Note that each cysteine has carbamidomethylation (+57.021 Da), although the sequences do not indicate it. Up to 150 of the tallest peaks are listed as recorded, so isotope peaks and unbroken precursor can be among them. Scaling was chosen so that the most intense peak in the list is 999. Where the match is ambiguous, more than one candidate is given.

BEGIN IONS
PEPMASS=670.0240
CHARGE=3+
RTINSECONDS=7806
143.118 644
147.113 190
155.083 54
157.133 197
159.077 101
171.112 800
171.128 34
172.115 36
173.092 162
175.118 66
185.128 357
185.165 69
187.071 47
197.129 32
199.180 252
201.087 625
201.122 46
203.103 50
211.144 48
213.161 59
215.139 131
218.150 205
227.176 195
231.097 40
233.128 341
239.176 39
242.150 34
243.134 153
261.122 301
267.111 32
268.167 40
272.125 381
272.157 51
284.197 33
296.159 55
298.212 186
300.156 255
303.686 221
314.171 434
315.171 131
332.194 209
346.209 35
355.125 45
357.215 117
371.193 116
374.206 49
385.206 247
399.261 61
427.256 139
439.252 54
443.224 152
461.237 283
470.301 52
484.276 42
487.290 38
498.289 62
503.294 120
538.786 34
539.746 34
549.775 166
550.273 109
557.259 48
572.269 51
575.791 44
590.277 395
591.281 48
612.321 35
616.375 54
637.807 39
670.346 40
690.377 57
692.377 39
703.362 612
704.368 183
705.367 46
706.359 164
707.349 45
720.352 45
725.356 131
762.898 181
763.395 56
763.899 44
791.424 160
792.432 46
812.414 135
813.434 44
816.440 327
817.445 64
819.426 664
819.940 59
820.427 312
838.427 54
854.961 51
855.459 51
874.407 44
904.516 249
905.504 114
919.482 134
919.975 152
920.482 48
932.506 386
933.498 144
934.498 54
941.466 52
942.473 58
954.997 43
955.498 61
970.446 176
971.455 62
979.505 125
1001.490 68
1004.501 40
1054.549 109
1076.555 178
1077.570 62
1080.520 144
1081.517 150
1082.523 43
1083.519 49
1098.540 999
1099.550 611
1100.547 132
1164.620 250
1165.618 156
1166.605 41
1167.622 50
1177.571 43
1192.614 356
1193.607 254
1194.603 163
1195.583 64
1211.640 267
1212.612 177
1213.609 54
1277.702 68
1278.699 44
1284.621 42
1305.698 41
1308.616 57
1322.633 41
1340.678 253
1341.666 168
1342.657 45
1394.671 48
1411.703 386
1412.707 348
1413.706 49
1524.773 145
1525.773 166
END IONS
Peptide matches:
  VAEALLAELPYILEENAK and a sodium ion in place of a proton (+21.982 Da), position not fixed by the fragments, very likely, 90%
Source protein: Gamma-glutamyl phosphate reductase (proA, Q8DVM9)
Position in protein: 33-50
Species: Streptococcus mutans
Ion assignments: 143.118 a2; 147.113 y1; 157.133 int AL-CO; 171.112 b2; 172.115 b2 13C; 173.092 int AE-CO; 185.128 int AL; 199.180 int LL-CO; 201.087 int AE; 201.122 y2-NH3; 211.144 int LP; 215.139 int LE-CO; 218.150 y2; 227.176 int LL; 233.128 int PY-CO; 243.134 int LE; 261.122 int PY; 272.125 int AEA; 272.157 a3; 296.159 int EAL-H2O; 298.212 int ALL; 300.156 b3; 314.171 int EAL; 315.171 int EAL 13C; 332.194 y3; 371.193 b4; 374.206 int LPY; 385.206 int AEAL; 427.256 int EALL; 443.224 y4-H2O; 461.237 y4; 484.276 b5; 487.290 int LPYI; 538.786 y9++; 572.269 y5-H2O; 590.277 y5; 591.281 y5 13C; 703.362 y6; 704.368 y6 13C; 705.367 y6 13C2; 706.359 y12++; 762.898 y13++; 763.395 y13++ 13C; 763.899 y13++ 13C2; 791.424 a8; 792.432 a8 13C; 816.440 y7; 817.445 y7 13C; 819.426 b8; 820.427 b8 13C; 854.961 y15++; 855.459 y15++ 13C; 904.516 a9; 919.482 y16++; 932.506 b9; 954.997 y17++; 955.498 y17++ 13C; 979.505 y8; 1076.555 y9; 1164.620 a11; 1165.618 a11 13C; 1192.614 b11; 1193.607 b11 13C; 1194.603 b11 13C2; 1305.698 b12; 1340.678 y11; 1394.671 y12-NH3; 1411.703 y12; 1412.707 y12 13C; 1413.706 y12 13C2; 1524.773 y13; 1525.773 y13 13C

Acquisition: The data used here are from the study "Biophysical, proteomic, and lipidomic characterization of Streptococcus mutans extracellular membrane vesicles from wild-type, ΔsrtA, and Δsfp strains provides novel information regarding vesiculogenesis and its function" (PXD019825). Species: Streptococcus mutans serotype C. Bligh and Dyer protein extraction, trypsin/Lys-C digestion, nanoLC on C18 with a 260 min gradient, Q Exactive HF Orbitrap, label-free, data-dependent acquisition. The sample: material: cytoplasmic membrane; medium: Terleckyj defined medium; genotype: wild type. Proteolytic enzyme: trypsin. The spectra were recorded on Q Exactive HF.